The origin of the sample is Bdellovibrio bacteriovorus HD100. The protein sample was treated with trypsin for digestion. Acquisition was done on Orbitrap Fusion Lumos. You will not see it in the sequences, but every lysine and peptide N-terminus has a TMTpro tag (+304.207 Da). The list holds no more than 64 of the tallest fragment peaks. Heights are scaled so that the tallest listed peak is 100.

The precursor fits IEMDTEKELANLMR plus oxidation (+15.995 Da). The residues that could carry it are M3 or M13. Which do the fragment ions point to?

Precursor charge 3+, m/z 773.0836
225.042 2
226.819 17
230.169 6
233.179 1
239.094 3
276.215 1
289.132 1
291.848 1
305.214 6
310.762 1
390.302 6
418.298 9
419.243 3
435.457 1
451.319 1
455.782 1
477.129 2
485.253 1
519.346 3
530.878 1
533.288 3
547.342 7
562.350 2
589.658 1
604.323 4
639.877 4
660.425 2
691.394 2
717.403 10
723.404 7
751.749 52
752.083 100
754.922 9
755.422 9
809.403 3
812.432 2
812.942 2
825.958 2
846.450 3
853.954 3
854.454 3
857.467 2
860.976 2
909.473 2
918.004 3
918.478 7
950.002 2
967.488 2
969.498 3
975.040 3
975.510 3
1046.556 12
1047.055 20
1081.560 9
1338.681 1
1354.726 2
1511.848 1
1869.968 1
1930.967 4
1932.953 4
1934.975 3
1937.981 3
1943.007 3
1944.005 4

IEM[+15.9949]DTEKELANLMR, with M3 as the site. Modification at M3 explains y8++ at 639.877, y6 at 717.403 and y10++ at 754.922; modification at M13 does not.

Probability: 99%
Matched peaks: 289.132: y2-NH3; 305.214: intact tag; 390.302: a1; 418.298: b1; 419.243: y3; 519.346: a2; 533.288: y4; 547.342: b2; 604.323: y5; 639.877: y8++; 717.403: y6; 751.749: p-CH4SO+++; 752.083: p-CH4SO+++ iso1; 754.922: y10++; 755.422: y10++ iso1; 809.403: b4; 812.432: y11++; 846.450: y7; 857.467: b9++; 950.002: b11++